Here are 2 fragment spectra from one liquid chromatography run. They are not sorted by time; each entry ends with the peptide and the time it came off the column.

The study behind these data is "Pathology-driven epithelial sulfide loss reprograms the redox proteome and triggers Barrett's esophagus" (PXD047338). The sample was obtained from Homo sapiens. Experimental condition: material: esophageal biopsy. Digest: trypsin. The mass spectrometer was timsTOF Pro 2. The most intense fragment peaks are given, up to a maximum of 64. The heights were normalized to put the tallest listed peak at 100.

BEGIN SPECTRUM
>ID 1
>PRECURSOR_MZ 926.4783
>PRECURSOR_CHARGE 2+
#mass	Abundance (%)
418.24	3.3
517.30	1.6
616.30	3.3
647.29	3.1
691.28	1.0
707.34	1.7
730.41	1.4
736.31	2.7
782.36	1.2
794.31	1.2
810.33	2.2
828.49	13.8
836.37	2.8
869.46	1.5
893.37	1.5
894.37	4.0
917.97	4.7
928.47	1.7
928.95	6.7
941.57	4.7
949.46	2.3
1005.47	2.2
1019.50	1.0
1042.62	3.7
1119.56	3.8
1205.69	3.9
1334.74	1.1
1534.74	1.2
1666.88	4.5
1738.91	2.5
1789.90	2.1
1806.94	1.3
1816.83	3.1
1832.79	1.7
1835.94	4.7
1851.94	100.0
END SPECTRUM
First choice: NAGFQEYTIPITVKDR 0.99
Annotated peaks: y3 = 418.24 | y4 = 517.30 | b6 = 647.29 | b7 = 810.33 | y7 = 828.49 | y15++ = 869.46 | b8-H2O = 893.37 | b8-NH3 = 894.37 | p-NH3++ = 917.97 | y8 = 941.57 | y9 = 1042.62 | y10 = 1205.69 | y11 = 1334.74 | y14 = 1666.88 | p = 1851.94
Retention time: 76.6 min

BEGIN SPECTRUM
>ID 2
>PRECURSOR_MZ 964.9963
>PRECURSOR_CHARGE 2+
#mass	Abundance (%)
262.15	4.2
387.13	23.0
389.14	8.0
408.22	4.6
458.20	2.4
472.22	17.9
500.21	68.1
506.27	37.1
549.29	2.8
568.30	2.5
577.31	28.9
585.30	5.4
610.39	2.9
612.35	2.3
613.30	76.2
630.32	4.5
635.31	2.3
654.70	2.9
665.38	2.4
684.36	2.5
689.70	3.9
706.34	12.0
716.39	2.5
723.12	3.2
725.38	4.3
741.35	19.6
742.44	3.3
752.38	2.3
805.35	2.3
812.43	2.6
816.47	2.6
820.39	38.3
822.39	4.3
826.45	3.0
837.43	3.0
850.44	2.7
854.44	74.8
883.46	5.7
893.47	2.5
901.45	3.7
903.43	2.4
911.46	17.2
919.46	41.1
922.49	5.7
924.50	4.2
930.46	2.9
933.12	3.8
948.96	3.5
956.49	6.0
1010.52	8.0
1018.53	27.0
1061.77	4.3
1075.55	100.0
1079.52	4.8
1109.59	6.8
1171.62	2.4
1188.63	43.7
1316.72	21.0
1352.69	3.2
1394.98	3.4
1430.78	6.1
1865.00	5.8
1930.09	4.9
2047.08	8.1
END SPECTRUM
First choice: [Gln->pyro-Glu]-QQM[Oxidation]ILQIGVVNEAPFSR 0.99
Annotated peaks: y2 = 262.15 | b3 = 387.13 | a4 = 472.22 | b4 = 500.21 | y4 = 506.27 | y5 = 577.31 | a5 = 585.30 | b5 = 613.30 | y6 = 706.34 | b6 = 741.35 | y7 = 820.39 | a7 = 826.45 | b7-NH3 = 837.43 | b7 = 854.44 | a8 = 883.46 | y8-H2O = 901.45 | b8 = 911.46 | y8 = 919.46 | p-NH3++ = 956.49 | b9 = 1010.52 | y9 = 1018.53 | y10 = 1075.55 | b10 = 1109.59 | y11-NH3 = 1171.62 | y11 = 1188.63 | b12 = 1352.69
Retention time: 115.1 min